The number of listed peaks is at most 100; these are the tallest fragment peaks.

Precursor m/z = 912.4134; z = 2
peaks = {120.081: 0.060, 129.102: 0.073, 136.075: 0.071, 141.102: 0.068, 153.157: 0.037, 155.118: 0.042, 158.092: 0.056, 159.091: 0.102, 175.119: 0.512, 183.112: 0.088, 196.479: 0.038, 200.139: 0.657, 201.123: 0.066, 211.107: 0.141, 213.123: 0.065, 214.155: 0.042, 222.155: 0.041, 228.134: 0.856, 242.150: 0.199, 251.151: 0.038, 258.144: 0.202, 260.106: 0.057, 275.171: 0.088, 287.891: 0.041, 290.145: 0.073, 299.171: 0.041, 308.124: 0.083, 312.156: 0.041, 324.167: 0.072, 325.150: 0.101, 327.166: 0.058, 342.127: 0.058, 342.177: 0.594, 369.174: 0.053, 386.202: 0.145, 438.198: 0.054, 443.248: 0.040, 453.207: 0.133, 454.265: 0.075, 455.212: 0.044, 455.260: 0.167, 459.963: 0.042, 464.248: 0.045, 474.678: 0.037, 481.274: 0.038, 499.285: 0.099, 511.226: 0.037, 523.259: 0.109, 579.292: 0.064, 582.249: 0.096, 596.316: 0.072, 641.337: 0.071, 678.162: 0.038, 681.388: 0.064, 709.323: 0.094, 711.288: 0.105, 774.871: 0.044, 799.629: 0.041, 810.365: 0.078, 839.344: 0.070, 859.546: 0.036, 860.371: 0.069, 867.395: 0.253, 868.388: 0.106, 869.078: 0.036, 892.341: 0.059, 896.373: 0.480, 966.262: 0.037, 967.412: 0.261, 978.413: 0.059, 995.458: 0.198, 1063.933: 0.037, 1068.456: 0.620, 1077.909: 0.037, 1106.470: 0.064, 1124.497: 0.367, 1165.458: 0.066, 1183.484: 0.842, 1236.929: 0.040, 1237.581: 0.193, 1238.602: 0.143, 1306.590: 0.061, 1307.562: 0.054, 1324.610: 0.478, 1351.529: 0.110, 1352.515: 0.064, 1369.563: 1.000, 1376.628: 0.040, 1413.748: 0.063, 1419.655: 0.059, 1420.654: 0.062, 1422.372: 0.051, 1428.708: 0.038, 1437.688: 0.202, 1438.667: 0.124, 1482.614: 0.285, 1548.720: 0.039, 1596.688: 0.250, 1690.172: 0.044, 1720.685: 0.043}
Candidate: NLNLWDTAGQEEYDR - high, 99%
Mods: none; Formula: C78H114N22O29; Calculated monoisotopic mass: 1822.8122 Da; Precursor error: +0.0 ppm; Bond coverage: 13 of 14; Neutral mass: 1822.812 Da
Fragment ions: 136.075: immonium Y, 158.092: y1-NH3, 159.091: immonium W, 175.119: y1, 200.139: a2, 211.107: b2-NH3, 228.134: b2, 290.145: y2, 324.167: b3-H2O, 325.150: b3-NH3, 342.177: b3, 453.207: y3, 455.260: b4, 582.249: y4, 641.337: b5, 711.288: y5, 839.344: y6, 896.373: y7, 967.412: y8, 1068.456: y9, 1183.484: y10, 1369.563: y11, 1596.688: y13

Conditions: Species: Homo sapiens. Sample details: clinical group: histologically normal; time: adult; material: B cells; extract: basic reversed-phase peptide fractionation; method: basic reversed-phase fractionation, LTQ Orbitrap Elite; fraction: 10. The data were collected using HCD fragmentation.